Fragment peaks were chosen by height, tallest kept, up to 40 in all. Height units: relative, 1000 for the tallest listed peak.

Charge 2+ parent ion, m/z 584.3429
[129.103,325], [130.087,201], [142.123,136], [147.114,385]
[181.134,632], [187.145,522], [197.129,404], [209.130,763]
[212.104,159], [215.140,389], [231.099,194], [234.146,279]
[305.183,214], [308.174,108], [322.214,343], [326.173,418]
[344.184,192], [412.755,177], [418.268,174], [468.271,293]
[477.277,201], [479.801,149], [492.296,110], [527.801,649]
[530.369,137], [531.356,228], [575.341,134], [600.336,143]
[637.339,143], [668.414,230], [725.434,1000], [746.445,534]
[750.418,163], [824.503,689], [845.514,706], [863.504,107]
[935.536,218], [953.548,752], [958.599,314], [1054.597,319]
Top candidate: LTEVGHLLASK - 99%
Mods: none; Precursor mass error: +4.6 ppm; Matched intensity: 69%; Bond coverage: 10 of 10; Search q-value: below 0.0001; Measured neutral mass: 1166.671 Da; Stretches of unproven order: none
Marked peaks:
[129.103,325] = y1-H2O, [130.087,201] = y1-NH3, [142.123,136] = n/a, [147.114,385] = y1
[181.134,632] = n/a, [187.145,522] = a2, [197.129,404] = b2-H2O, [209.130,763] = n/a
[212.104,159] = n/a, [215.140,389] = b2, [231.099,194] = internal TE, [234.146,279] = y2
[305.183,214] = y3, [308.174,108] = internal GHL, [322.214,343] = n/a, [326.173,418] = b3-H2O
[344.184,192] = b3, [412.755,177] = y8²⁺, [418.268,174] = y4, [468.271,293] = y9-H2O²⁺
[477.277,201] = y9²⁺, [479.801,149] = n/a, [492.296,110] = n/a, [527.801,649] = y10²⁺
[530.369,137] = n/a, [531.356,228] = y5, [575.341,134] = p-H2O²⁺, [600.336,143] = n/a
[637.339,143] = b6, [668.414,230] = y6, [725.434,1000] = y7, [746.445,534] = n/a
[750.418,163] = b7, [824.503,689] = y8, [845.514,706] = n/a, [863.504,107] = b8
[935.536,218] = y9-H2O, [953.548,752] = y9, [958.599,314] = n/a, [1054.597,319] = y10

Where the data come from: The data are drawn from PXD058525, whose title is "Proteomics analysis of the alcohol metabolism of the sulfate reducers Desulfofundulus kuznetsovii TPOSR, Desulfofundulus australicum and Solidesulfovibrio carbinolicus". The sample: material: cells; genotype: wild type; treatment: electron donor: methanol; dose: 20 mM; medium: sulfate basal medium with cobalt and vitamin B12; time: mid-exponential phase. Peptides were generated by digestion with trypsin. Acquired on Orbitrap Exploris 480 with HCD.